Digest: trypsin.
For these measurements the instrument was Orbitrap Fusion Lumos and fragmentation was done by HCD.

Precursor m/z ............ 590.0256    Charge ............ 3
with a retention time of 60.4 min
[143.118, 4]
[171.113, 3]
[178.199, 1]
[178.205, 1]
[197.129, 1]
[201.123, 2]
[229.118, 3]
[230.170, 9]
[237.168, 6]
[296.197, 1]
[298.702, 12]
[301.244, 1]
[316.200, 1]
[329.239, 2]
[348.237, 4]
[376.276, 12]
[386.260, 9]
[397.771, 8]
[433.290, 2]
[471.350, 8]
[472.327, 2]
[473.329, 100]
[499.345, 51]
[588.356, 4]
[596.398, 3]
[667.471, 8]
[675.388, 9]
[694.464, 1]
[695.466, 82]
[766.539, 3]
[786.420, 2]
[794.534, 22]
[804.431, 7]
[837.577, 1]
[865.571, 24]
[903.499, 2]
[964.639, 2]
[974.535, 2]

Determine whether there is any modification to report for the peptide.
Yes. Reportable: a TMT 6/10/11-plex tag on the N-terminus and a TMT 6/10/11-plex tag on K13.

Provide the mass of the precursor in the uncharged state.
Taking the proton mass 1.00728 off the m/z and then multiplying by 3 gives 1767.055 Da.

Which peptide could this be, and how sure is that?
#1 [TMT6plex]-VGIPVVAVESDPK[TMT6plex] | high

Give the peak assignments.
143.118	internal-GI-CO
171.113	internal-GI
197.129	internal-PV
201.123	internal-VE-CO
229.118	internal-VE
230.170	intact tag
237.168	y(2) 2+
296.197	internal-PVV
301.244	a(1)
329.239	b(1)
376.276	y(1)
386.260	b(2)
471.350	a(3)
473.329	y(2)
499.345	b(3)
588.356	y(3)
596.398	b(4)
667.471	a(5)
675.388	y(4)
695.466	b(5)
766.539	a(6)
786.420	y(5)-H2O
794.534	b(6)
804.431	y(5)
837.577	a(7)
865.571	b(7)
903.499	y(6)
964.639	b(8)
974.535	y(7)